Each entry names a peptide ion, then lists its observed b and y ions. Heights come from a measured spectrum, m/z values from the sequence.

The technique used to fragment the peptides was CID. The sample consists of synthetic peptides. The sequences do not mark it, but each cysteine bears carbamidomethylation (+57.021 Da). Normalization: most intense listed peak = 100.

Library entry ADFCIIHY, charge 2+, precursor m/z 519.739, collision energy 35
182.081	52	y1+
187.071	8	b2+
319.140	40	y2+
334.140	12	b3+
426.707	100	y6++
429.202	40	b7++
432.224	32	y3+
484.221	8	y7++
494.170	12	b4+
545.308	32	y4+
607.254	16	b5+
705.339	32	y5+
720.339	20	b6+
852.407	28	y6+
857.397	72	b7+

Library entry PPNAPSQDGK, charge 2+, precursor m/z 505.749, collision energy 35
195.113	2	b2+
204.134	44	y2+
309.156	6	b3+
316.156	2	y6++
319.161	5	y3+
380.193	16	b4+
447.220	2	y4+
457.222	91	y9++
477.246	3	b5+
534.252	3	y5+
564.278	3	b6+
631.305	40	y6+
692.336	7	b7+
702.342	15	y7+
807.363	100	b8+
816.385	15	y8+
864.385	4	b9+
913.437	18	y9+

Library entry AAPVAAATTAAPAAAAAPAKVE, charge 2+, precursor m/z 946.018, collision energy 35
339.203	2	b4+
375.224	3	y3+
410.240	5	b5+
446.261	1	y4+
481.277	7	b6+
543.314	56	y5+
552.314	10	b7+
614.351	20	y6+
653.362	7	b8+
685.388	8	y7+
741.402	2	y17++
754.409	9	b9+
756.425	14	y8+
776.920	1	y18++
822.957	2	b20++
825.446	22	b10+
826.454	7	y19++
827.462	14	y9+
872.491	27	b21++
874.981	23	y20++
896.484	56	b11+
898.499	3	y10+
910.499	1	y21++
993.536	3	b12+
995.552	100	y11+
1064.573	9	b13+
1066.589	75	y12+
1135.611	8	b14+
1137.626	39	y13+
1206.648	9	b15+
1238.674	23	y14+
1277.685	18	b16+
1339.722	18	y15+
1348.722	66	b17+
1410.759	8	y16+
1481.796	5	y17+
1516.812	2	b19+
1552.833	2	y18+

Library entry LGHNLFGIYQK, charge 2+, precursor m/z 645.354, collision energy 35
275.171	3	y2+
308.172	8	b3+
422.215	9	b4+
426.740	1	b8++
438.235	21	y3+
508.272	1	b9++
535.299	18	b5+
551.319	11	y4+
560.301	100	y9++
572.301	2	b10++
588.812	22	y10++
608.340	28	y5+
682.367	18	b6+
739.389	5	b7+
755.409	33	y6+
852.473	22	b8+
868.493	21	y7+
982.536	32	y8+
1015.536	9	b9+
1143.595	9	b10+

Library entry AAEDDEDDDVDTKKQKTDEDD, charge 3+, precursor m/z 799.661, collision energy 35
272.124	1	b3+
378.114	1	y3+
387.151	3	b4+
489.722	2	y8++
502.178	3	b5+
553.770	1	y9++
594.189	1	y5+
604.294	10	y10++
631.221	2	b6+
661.807	6	y11++
710.273	5	b13++
711.341	7	y12++
722.284	3	y6+
746.247	100	b7+
768.855	29	y13++
774.321	3	b14++
826.368	16	y14++
838.350	1	b15++
850.342	3	y7+
861.274	2	b8+
883.882	27	y15++
902.398	4	b16++
948.403	30	y16++
976.301	3	b9+
978.437	2	y8+
1005.917	47	y17++
1010.435	8	b18++
1063.430	92	y18++
1075.370	3	b10+
1127.951	76	y19++
1132.470	2	b20++
1163.470	3	y20++
1190.397	3	b11+
1207.580	2	y10+

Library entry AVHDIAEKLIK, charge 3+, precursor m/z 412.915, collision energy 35
130.602	2	y2++
147.113	4	y1+
171.113	7	b2+
251.192	1	y4++
260.197	1	y2+
308.172	4	b3+
351.231	3	y6++
373.281	4	y3+
407.773	7	y7++
423.199	8	b4+
432.732	2	b8++
465.287	13	y8++
489.274	6	b9++
501.376	4	y4+
533.816	100	y9++
536.283	3	b5+
545.816	6	b10++
583.351	2	y10++
607.320	2	b6+
630.419	4	y5+
701.456	4	y6+
736.362	2	b7+
814.540	2	y7+
929.567	1	y8+